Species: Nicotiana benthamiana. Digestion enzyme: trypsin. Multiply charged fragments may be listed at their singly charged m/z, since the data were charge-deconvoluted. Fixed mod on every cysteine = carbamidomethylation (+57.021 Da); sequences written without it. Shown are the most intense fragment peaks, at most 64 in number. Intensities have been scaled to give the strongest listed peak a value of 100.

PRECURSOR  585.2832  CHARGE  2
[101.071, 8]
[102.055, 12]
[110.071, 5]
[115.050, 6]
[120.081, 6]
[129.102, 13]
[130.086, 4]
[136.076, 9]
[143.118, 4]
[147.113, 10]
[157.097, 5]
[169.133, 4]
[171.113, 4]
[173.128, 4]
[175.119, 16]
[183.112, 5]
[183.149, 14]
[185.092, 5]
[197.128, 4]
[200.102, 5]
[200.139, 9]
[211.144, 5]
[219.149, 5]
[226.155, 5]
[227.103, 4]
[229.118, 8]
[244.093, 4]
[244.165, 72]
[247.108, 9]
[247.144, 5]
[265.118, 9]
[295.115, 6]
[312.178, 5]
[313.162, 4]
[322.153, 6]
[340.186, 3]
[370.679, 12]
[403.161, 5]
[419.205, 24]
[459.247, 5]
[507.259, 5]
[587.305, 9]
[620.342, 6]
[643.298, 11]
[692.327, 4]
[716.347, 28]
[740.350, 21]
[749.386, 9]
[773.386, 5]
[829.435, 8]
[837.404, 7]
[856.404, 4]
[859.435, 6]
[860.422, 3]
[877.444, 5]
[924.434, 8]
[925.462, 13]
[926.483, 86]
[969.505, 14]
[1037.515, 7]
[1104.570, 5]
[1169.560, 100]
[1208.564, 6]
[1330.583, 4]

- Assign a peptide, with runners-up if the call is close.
  GGEPIEQFHR - high, 90%

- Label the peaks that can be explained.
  {"Imm-Q": 101.071, "Imm-E": 102.055, "Imm-H": 110.071, "b(2)": 115.050, "Imm-F": 120.081, "y(1)": 175.119, "b(3)": 244.093, "y(2)": 312.178, "internal-EPI": 340.186, "y(3)": 459.247, "y(4)": 587.305, "y(5)": 716.347, "y(6)": 829.435, "y(7)": 926.483, "y(8)-H2O": 1037.515}

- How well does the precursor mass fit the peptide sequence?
  By calculation the m/z is 585.2885, which means an error of -9.1 ppm.

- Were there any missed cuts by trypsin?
  Count: 0.